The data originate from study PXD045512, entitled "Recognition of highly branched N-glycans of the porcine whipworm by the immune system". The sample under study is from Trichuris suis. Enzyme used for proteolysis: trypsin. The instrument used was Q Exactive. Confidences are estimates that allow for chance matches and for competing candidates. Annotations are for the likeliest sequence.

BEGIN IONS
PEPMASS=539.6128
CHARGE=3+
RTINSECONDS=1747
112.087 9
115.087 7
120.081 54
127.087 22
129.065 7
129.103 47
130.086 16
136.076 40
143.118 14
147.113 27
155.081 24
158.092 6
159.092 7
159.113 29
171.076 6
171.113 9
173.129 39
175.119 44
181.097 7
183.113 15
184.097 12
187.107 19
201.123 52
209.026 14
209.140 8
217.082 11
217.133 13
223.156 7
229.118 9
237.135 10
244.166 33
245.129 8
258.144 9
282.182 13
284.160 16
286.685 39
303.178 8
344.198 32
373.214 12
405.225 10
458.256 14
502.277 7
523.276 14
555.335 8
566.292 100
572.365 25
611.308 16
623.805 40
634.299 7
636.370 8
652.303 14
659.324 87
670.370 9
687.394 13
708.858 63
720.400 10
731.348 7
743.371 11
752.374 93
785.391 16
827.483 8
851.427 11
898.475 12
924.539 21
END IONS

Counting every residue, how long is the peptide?
Length: 14 residues.

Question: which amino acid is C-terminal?
R (arginine).

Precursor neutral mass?
Result 1615.817 Da; calc: (m/z − 1.00728) × 3.

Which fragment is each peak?
175.119 → y1 +R
303.178 → y2 +Q
572.365 → y4 +LR
286.685 → y4(2+)
687.394 → y5 +D
344.198 → y5(2+)
458.256 → y7(2+) +LD
566.292 → y9(2+) +SE
623.805 → y10(2+) +D
659.324 → y11(2+) +A
708.858 → y12(2+) +V
752.374 → y13(2+) +S
201.123 → b2 +IS
158.092 → y1-NH3
555.335 → y4-NH3
670.370 → y5-NH3
785.391 → y6-NH3
898.475 → y7-NH3
743.371 → y13-H2O(2+)
183.113 → b2-H2O
282.182 → b3-H2O
173.129 → a2
143.118 → int. VA-CO
159.113 → int. SV-CO
171.113 → int. VA
187.107 → int. SV
217.082 → int. SE
229.118 → int. LD
258.144 → int. SVA
112.087 → imm R-NH3

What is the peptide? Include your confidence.
ISVADSELDDLRQR
Certainty: 0.99